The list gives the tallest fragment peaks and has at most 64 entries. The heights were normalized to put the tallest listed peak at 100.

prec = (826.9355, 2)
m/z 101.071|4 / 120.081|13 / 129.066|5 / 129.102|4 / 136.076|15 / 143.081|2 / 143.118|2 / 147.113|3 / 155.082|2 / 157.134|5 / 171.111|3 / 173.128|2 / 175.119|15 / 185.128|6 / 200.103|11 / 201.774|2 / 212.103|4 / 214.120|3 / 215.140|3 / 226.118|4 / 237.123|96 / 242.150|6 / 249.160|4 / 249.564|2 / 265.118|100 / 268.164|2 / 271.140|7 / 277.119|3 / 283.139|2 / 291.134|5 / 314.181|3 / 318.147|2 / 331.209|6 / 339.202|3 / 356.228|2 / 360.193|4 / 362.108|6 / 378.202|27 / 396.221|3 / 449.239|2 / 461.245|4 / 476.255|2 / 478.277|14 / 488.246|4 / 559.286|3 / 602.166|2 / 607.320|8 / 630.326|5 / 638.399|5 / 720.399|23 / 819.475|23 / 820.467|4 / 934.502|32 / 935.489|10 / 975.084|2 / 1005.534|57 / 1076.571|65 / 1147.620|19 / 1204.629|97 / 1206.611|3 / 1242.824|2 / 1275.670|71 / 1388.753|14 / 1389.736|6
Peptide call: TYLAGAAADVIEFGVR (prob. 99%)
Precursor error: -0.3 ppm | Cleavages seen: 13 of 15 | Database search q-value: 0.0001 | From protein: Vitellogenin 7 precursor (vtg7, A3KMS4) | Order not shown by the fragments: T1-Y2, G14-V15
Ion assignments: b2 (265.118); y12 (1204.629); a2 (237.123); y13 (1275.670); y10 (1076.571); y9 (1005.534); y8 (934.502); b3 (378.202); y6 (720.399); y7 (819.475); y11 (1147.620); y1 (175.119); imm Y (136.076); y4 (478.277); y14 (1388.753); imm F (120.081); int. AGA (200.103); y5 (607.320); int. AGAA (271.140); int. LA (185.128); y3 (331.209); int. LAG (242.150); int. LA-CO (157.134); int. AG (129.066); b7-H2O (630.326); b3-H2O (360.193); int. AG-CO (101.071); b5-H2O (488.246); b6-H2O (559.286); int. EF (277.119); int. AAA (214.120); y3-NH3 (314.181); b4 (449.239); int. AA (143.081)

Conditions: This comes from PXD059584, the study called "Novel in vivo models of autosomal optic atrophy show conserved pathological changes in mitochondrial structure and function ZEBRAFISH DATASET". The origin of the sample is Danio rerio. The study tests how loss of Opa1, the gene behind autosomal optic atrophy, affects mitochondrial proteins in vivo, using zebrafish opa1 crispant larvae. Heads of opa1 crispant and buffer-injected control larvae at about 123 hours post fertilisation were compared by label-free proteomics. Conditions of this sample: material: larval heads. Proteolytic enzyme: trypsin. Data were collected on Q Exactive. Fragment m/z values are singly charged equivalents where a charge could be assigned, and as recorded otherwise.